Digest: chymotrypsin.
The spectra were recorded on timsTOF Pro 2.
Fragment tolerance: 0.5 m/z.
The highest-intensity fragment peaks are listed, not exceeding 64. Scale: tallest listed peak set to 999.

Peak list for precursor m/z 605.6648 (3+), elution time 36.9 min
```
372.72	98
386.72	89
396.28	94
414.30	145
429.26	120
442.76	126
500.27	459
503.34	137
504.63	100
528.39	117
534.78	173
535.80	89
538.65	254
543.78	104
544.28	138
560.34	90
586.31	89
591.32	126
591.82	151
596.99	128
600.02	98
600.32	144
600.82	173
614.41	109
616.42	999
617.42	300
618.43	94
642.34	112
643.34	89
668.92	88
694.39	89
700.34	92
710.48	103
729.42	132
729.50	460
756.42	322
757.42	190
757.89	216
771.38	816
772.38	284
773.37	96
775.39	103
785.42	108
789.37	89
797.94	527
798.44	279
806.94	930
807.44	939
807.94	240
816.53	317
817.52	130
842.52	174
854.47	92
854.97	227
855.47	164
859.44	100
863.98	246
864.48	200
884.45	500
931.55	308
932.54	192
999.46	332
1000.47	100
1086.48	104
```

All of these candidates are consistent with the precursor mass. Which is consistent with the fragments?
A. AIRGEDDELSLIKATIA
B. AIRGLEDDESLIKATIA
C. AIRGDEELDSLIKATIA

Best fit: C

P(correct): 99%
Identified fragments:
503.34,y5
616.42,y6
729.50,y7
816.53,y8
931.55,y9
642.34,b6
771.38,b7
884.45,b8
442.76,b8²⁺
999.46,b9
500.27,b9²⁺
1086.48,b10
543.78,b10²⁺
600.32,b11²⁺
756.42,b14²⁺
806.94,b15²⁺
797.94,b15-H2O²⁺
617.42,y6+i
772.38,b7+i
817.52,y8+i
932.54,y9+i
1000.47,b9+i